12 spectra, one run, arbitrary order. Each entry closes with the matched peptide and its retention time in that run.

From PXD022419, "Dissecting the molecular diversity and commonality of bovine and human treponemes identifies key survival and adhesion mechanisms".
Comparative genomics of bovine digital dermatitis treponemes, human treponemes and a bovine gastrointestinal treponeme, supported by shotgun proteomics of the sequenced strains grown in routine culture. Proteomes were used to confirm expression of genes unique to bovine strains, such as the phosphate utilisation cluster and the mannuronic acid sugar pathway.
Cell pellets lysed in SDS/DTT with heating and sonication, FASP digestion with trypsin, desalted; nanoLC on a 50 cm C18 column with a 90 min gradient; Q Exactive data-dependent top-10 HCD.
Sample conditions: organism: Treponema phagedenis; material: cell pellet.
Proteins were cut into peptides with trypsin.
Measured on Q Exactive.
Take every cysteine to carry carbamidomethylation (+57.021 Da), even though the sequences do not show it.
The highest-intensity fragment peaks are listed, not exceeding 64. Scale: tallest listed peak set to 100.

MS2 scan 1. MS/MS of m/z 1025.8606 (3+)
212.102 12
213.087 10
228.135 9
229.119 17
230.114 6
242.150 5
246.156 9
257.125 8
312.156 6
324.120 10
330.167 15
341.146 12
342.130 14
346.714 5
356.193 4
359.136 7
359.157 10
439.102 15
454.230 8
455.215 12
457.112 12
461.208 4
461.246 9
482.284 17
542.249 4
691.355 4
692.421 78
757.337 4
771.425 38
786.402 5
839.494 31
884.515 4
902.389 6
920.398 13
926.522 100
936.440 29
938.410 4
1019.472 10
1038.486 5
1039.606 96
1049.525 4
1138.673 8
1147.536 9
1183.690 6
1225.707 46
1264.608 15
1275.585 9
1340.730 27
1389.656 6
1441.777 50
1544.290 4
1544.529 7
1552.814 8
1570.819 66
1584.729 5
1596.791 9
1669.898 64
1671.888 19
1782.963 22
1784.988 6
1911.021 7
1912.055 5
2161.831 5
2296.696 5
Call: QTELSESYVQQIVETDSVISFPIHVAR [99%]
Peak identities: [(212.102, "b2-H2O"), (213.087, "b2-NH3"), (228.135, "internal-VQ"), (229.119, "internal-VE"), (230.114, "b2"), (242.150, "internal-QI"), (246.156, "y2"), (257.125, "internal-QQ"), (312.156, "internal-ELS-H2O"), (330.167, "internal-ELS"), (341.146, "b3-H2O"), (342.130, "b3-NH3"), (346.714, "y6(2+)"), (356.193, "internal-VQQ"), (359.157, "b3"), (454.230, "b4-H2O"), (455.215, "b4-NH3"), (482.284, "y4"), (542.249, "b5-NH3"), (692.421, "y6"), (757.337, "b7-H2O"), (839.494, "y7"), (920.398, "b8-H2O"), (926.522, "y8"), (938.410, "b8"), (1019.472, "b9-H2O"), (1039.606, "y9"), (1138.673, "y10"), (1147.536, "b10-H2O"), (1225.707, "y11"), (1275.585, "b11-H2O"), (1340.730, "y12"), (1389.656, "b12-NH3"), (1441.777, "y13"), (1552.814, "y14-H2O"), (1570.819, "y14"), (1669.898, "y15"), (1782.963, "y16"), (1911.021, "y17")]
Retention time: 75.5 min

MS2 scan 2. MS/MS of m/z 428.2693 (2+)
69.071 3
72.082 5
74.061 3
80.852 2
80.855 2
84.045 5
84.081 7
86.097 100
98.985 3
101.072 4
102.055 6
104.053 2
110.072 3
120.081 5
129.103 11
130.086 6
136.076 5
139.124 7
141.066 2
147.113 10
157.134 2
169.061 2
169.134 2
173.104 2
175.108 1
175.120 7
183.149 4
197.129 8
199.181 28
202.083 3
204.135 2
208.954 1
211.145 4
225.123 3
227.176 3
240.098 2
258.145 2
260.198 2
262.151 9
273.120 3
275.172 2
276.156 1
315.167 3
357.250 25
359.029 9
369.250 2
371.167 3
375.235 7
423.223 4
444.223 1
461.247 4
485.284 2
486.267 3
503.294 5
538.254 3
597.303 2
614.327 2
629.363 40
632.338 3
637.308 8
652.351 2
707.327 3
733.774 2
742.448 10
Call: IISNAPLK [98%]
Peak identities: [(84.081, "immonium K-NH3"), (86.097, "immonium L/I"), (129.103, "y1-H2O"), (130.086, "y1-NH3"), (147.113, "y1"), (183.149, "internal-PL-CO"), (199.181, "a2"), (202.083, "internal-SN"), (211.145, "internal-PL"), (227.176, "b2"), (260.198, "y2"), (273.120, "internal-SNA"), (315.167, "internal-ISN"), (357.250, "y3"), (629.363, "y6"), (742.448, "y7")]
Retention time: 27.9 min

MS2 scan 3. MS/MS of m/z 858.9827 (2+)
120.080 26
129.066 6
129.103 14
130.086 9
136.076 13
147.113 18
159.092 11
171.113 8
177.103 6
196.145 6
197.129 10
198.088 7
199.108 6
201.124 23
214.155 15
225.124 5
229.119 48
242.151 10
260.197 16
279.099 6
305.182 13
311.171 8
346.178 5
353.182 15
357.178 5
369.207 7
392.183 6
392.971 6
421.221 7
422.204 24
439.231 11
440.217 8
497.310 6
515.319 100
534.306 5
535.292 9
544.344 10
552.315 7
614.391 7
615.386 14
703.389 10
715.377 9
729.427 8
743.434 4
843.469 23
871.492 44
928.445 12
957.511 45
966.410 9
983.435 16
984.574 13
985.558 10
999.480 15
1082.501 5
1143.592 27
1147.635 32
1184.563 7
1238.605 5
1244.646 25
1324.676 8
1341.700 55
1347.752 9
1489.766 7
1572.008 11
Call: QIQSIYIGAEVPLSAK [99%]
Peak identities: [(129.066, "internal-GA"), (129.103, "y1-H2O"), (130.086, "y1-NH3"), (136.076, "immonium Y"), (147.113, "y1"), (171.113, "internal-IG"), (197.129, "internal-VP"), (201.124, "y2-NH3"), (214.155, "a2"), (225.124, "b2-NH3"), (229.119, "internal-EV"), (242.151, "b2"), (305.182, "y3"), (353.182, "b3-NH3"), (357.178, "internal-GAEV"), (439.231, "b4-H2O"), (440.217, "b4-NH3"), (497.310, "y5-H2O"), (515.319, "y5"), (552.315, "b5-H2O"), (614.391, "y6"), (715.377, "b6-H2O"), (743.434, "y7"), (871.492, "y9"), (957.511, "b9-NH3"), (984.574, "y10"), (1147.635, "y11"), (1347.752, "y13")]
Retention time: 57.6 min

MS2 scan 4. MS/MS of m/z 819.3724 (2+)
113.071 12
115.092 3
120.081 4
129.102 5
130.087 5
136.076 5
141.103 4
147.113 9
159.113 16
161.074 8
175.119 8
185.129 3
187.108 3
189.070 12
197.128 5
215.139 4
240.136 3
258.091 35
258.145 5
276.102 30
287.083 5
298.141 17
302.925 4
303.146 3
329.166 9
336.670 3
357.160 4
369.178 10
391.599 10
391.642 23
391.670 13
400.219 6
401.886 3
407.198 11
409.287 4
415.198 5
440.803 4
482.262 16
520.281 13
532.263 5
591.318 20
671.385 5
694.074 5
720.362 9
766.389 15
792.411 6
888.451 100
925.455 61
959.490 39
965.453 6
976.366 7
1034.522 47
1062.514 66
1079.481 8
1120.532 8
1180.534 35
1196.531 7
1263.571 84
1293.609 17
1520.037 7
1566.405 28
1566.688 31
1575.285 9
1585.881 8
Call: GMSVGSCAPAEALMEK [99%]
Peak identities: [(129.102, "y1-H2O"), (130.087, "y1-NH3"), (147.113, "y1"), (161.074, "a2"), (189.070, "b2"), (240.136, "internal-APA"), (258.091, "b3-H2O"), (258.145, "y2-H2O"), (276.102, "b3"), (298.141, "internal-PAE"), (357.160, "b4-H2O"), (369.178, "internal-APAE"), (407.198, "y3"), (482.262, "internal-PAEAL"), (520.281, "y4"), (591.318, "y5"), (720.362, "y6"), (888.451, "y8"), (959.490, "y9"), (1263.571, "y12")]
Retention time: 48.6 min

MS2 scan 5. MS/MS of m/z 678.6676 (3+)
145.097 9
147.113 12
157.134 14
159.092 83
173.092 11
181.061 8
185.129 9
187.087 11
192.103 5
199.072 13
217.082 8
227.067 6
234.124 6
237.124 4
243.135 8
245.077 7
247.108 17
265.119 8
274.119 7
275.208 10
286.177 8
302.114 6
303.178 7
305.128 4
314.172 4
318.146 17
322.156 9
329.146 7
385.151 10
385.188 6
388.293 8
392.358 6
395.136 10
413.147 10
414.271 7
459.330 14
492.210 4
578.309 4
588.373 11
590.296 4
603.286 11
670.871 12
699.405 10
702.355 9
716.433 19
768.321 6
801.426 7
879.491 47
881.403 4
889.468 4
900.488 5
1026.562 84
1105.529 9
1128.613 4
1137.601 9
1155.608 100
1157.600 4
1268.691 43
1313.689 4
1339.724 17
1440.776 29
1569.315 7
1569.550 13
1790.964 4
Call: EDWYTAIEFYQEALKK [99%]
Peak identities: [(145.097, "internal-TA-CO"), (147.113, "y1"), (157.134, "internal-AI-CO"), (159.092, "immonium W"), (173.092, "internal-TA"), (185.129, "internal-AI"), (217.082, "a2"), (227.067, "b2-H2O"), (237.124, "internal-YT-CO"), (243.135, "internal-IE"), (245.077, "b2"), (247.108, "internal-YT-H2O"), (265.119, "internal-YT"), (274.119, "internal-DW-CO"), (275.208, "y2"), (286.177, "y5-NH3(2+)"), (302.114, "internal-DW"), (314.172, "internal-AIE"), (329.146, "internal-QEA"), (388.293, "y3"), (413.147, "b3-H2O"), (459.330, "y4"), (492.210, "internal-YQEA"), (578.309, "y9(2+)"), (588.373, "y5"), (699.405, "y6-NH3"), (716.433, "y6"), (879.491, "y7"), (1026.562, "y8"), (1137.601, "y9-H2O"), (1155.608, "y9"), (1268.691, "y10"), (1339.724, "y11"), (1440.776, "y12")]
Retention time: 74.3 min

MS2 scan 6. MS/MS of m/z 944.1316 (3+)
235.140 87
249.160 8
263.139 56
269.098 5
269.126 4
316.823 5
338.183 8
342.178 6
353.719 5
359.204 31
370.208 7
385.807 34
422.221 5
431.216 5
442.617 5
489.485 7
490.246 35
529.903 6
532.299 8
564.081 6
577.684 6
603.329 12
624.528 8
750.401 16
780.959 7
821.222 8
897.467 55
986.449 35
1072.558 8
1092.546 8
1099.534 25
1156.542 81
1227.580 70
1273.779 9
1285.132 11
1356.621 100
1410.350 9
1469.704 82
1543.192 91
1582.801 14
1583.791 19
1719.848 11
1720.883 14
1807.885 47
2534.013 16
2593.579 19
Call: VYIGYDEALSHLIEAGSDFFLMPSR [99%]
Peak identities: [(235.140, "a2"), (263.139, "b2"), (338.183, "internal-LSH"), (342.178, "y3-NH3"), (359.204, "y3"), (490.246, "y4"), (603.329, "y5"), (750.401, "y6"), (897.467, "y7"), (1099.534, "y9"), (1156.542, "y10"), (1227.580, "y11"), (1285.132, "b23(2+)"), (1356.621, "y12"), (1469.704, "y13"), (1582.801, "y14"), (1583.791, "y14 iso1"), (1719.848, "y15")]
Retention time: 94.9 min

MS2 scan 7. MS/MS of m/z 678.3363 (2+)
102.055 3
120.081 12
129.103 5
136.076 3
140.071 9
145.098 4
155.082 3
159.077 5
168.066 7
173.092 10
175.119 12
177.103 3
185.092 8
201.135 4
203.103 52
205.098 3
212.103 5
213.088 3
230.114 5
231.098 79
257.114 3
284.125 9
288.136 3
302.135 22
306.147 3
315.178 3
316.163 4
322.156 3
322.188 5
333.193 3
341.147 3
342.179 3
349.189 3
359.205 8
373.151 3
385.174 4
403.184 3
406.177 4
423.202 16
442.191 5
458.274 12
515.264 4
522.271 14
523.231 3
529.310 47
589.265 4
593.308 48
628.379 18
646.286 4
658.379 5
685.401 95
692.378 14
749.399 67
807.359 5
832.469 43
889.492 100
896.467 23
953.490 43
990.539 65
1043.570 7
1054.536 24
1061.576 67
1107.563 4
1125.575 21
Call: TEATGFGVAVTM[Oxidation]R [99%]
Peak identities: [(102.055, "immonium E"), (120.081, "immonium F"), (145.098, "internal-AT-CO"), (155.082, "internal-AT-H2O"), (159.077, "internal-TG"), (173.092, "internal-AT"), (175.119, "y1"), (177.103, "internal-GF-CO"), (203.103, "a2"), (205.098, "internal-GF"), (212.103, "internal-ATG-H2O"), (213.088, "b2-H2O"), (230.114, "internal-ATG"), (231.098, "b2"), (284.125, "b3-H2O"), (288.136, "internal-TGF-H2O"), (302.135, "b3"), (306.147, "internal-TGF"), (322.156, "y2"), (359.205, "y3-CH4SO"), (385.174, "b4-H2O"), (403.184, "b4"), (406.177, "y3-NH3"), (423.202, "y3"), (442.191, "b5-H2O"), (458.274, "y4-CH4SO"), (522.271, "y4"), (529.310, "y5-CH4SO"), (589.265, "b6-H2O"), (593.308, "y5"), (628.379, "y6-CH4SO"), (646.286, "b7-H2O"), (685.401, "y7-CH4SO"), (692.378, "y6"), (749.399, "y7"), (832.469, "y8-CH4SO"), (889.492, "y9-CH4SO"), (896.467, "y8"), (953.490, "y9"), (990.539, "y10-CH4SO"), (1054.536, "y10"), (1061.576, "y11-CH4SO"), (1107.563, "y11-H2O"), (1125.575, "y11")]
Retention time: 40.6 min

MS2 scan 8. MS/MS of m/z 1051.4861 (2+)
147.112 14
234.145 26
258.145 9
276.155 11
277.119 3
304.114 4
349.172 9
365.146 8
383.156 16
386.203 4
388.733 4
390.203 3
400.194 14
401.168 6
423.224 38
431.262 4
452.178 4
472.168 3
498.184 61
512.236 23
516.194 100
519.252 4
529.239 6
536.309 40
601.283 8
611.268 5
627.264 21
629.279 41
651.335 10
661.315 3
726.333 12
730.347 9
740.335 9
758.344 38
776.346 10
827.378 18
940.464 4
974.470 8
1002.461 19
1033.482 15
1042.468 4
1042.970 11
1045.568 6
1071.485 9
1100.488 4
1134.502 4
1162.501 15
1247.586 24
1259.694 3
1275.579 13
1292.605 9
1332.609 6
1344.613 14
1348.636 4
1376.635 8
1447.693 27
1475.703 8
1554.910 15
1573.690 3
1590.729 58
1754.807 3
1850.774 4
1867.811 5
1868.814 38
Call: RQDEAGTPFCITVDYDSK [90%]
Peak identities: [(147.112, "y1"), (234.145, "y2"), (349.172, "y3"), (400.194, "b3"), (512.236, "y4"), (529.239, "b4"), (627.264, "y5"), (629.279, "b11-H2O(2+)"), (726.333, "y6"), (730.347, "a7"), (740.335, "b7-H2O"), (758.344, "b7"), (827.378, "y7"), (940.464, "y8"), (974.470, "a9"), (1002.461, "b9"), (1042.468, "precursor-H2O(2+)"), (1042.970, "precursor-NH3(2+)"), (1100.488, "y9"), (1134.502, "a10"), (1162.501, "b10"), (1247.586, "a11"), (1275.579, "b11"), (1344.613, "y11"), (1348.636, "a12"), (1376.635, "b12"), (1475.703, "b13"), (1590.729, "b14"), (1868.814, "b16")]
Retention time: 50.6 min

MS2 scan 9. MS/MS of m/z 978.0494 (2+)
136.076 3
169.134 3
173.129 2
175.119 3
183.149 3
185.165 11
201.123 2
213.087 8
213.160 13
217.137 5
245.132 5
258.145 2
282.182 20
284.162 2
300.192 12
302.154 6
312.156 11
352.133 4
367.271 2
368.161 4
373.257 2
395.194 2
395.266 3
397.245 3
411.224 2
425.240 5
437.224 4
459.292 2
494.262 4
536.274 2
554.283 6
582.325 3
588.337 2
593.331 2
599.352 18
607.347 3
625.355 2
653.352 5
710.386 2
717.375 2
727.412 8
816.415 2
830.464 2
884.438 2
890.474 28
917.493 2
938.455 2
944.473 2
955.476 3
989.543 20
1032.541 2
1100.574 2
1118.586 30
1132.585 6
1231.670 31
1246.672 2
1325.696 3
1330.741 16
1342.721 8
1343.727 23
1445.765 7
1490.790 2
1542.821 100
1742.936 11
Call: VISLPDVLEVYQPEVVR [99%]
Peak identities: [(136.076, "immonium Y"), (173.129, "internal-IS-CO"), (175.119, "y1"), (185.165, "a2"), (201.123, "internal-IS"), (213.087, "internal-PD"), (213.160, "b2"), (282.182, "b3-H2O"), (300.192, "b3"), (312.156, "internal-PDV"), (373.257, "y3"), (395.266, "b4-H2O"), (425.240, "internal-LPDV"), (554.283, "internal-PDVLE"), (582.325, "y5-NH3"), (599.352, "y5"), (607.347, "b6-H2O"), (625.355, "b6"), (653.352, "internal-PDVLEV"), (710.386, "y6-NH3"), (727.412, "y6"), (890.474, "y7"), (989.543, "y8"), (1100.574, "y9-H2O"), (1118.586, "y9"), (1231.670, "y10"), (1330.741, "y11"), (1445.765, "y12"), (1542.821, "y13"), (1742.936, "y15")]
Likely co-fragmented peptide: LMGYFPITNSLEEALQK, 2+, precursor 977.51. Ions: b2 245.132, b3 302.154, y4 459.292, y5 588.337, y6 717.375, y7 830.464, y8 917.493, y10 1132.585, y12 1342.721
Retention time: 75.8 min

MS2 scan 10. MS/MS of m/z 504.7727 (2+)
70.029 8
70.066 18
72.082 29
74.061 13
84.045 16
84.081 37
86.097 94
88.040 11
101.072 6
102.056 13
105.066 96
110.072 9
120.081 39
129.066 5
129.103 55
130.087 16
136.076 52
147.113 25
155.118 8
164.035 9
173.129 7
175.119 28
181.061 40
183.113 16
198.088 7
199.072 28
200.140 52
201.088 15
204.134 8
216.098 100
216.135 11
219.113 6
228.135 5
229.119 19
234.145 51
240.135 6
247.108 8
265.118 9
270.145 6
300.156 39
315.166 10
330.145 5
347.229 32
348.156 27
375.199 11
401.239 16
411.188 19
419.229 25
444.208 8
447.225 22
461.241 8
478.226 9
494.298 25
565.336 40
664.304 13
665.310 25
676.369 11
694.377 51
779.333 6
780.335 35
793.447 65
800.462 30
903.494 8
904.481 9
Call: SQVEAFISK [99%]
Peak identities: [(72.082, "immonium V"), (84.045, "immonium E-H2O"), (84.081, "immonium K-NH3"), (86.097, "immonium L/I"), (101.072, "immonium Q"), (102.056, "immonium E"), (120.081, "immonium F"), (129.103, "y1-H2O"), (130.087, "y1-NH3"), (147.113, "y1"), (198.088, "b2-H2O"), (199.072, "b2-NH3"), (200.140, "internal-QV-CO"), (201.088, "internal-EA"), (216.098, "b2"), (216.135, "y2-H2O"), (219.113, "internal-AF"), (228.135, "internal-QV"), (229.119, "internal-VE"), (234.145, "y2"), (300.156, "internal-VEA"), (315.166, "b3"), (330.145, "internal-EAF-H2O"), (347.229, "y3"), (348.156, "internal-EAF"), (419.229, "internal-AFIS"), (444.208, "b4"), (447.225, "internal-VEAF"), (461.241, "internal-EAFI"), (494.298, "y4"), (565.336, "y5"), (676.369, "y6-H2O"), (694.377, "y6"), (793.447, "y7"), (903.494, "y8-H2O"), (904.481, "y8-NH3")]
Retention time: 37.5 min

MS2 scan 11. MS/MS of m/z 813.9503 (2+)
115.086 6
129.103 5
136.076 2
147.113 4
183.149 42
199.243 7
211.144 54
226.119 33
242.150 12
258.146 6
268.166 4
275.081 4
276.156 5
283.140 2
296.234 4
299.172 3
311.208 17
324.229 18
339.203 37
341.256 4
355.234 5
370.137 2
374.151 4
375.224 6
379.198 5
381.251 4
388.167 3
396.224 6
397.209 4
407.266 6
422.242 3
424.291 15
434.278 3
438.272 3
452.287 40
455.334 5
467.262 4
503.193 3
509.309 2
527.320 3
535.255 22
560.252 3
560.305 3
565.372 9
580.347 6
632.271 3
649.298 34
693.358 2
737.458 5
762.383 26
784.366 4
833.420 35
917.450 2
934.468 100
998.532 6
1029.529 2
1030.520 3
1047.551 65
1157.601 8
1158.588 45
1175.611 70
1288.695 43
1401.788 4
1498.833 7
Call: GAPLIQITALNCVEK [99%]
Peak identities: [(129.103, "y1-H2O"), (147.113, "y1"), (183.149, "internal-PL-CO"), (211.144, "internal-PL"), (226.119, "b3"), (242.150, "internal-IQ"), (258.146, "y2-H2O"), (275.081, "internal-NC"), (276.156, "y2"), (299.172, "internal-ALN"), (311.208, "a4"), (324.229, "internal-PLI"), (339.203, "b4"), (355.234, "internal-LIQ"), (374.151, "internal-NCV"), (375.224, "y3"), (388.167, "internal-LNC"), (424.291, "a5"), (434.278, "b5-H2O"), (452.287, "b5"), (503.193, "internal-NCVE"), (535.255, "y4"), (565.372, "internal-PLIQI"), (580.347, "b6"), (632.271, "y5-NH3"), (649.298, "y5"), (762.383, "y6"), (833.420, "y7"), (934.468, "y8"), (1030.520, "y9-NH3"), (1047.551, "y9"), (1157.601, "y10-H2O"), (1158.588, "y10-NH3"), (1175.611, "y10"), (1288.695, "y11"), (1401.788, "y12"), (1498.833, "y13")]
Retention time: 59.5 min

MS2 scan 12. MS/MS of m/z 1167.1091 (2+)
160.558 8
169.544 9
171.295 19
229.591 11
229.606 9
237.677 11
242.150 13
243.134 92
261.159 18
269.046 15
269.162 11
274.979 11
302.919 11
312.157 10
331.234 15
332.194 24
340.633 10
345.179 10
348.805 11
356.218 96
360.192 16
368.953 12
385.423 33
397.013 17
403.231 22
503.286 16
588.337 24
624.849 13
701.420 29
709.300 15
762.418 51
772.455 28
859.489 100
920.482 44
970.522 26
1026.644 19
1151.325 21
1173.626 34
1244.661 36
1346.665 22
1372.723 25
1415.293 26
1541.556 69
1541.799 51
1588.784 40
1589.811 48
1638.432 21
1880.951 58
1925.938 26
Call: LELLFESEQAWQSALQEAIK [98%]
Peak identities: [(242.150, "internal-LQ"), (243.134, "b2"), (261.159, "internal-LF"), (331.234, "y3"), (356.218, "b3"), (503.286, "internal-ELLF"), (588.337, "y5"), (701.420, "y6"), (772.455, "y7"), (859.489, "y8"), (970.522, "y9-NH3"), (1173.626, "y10"), (1244.661, "y11"), (1346.665, "b11"), (1372.723, "y12"), (1588.784, "y14")]
Retention time: 88.9 min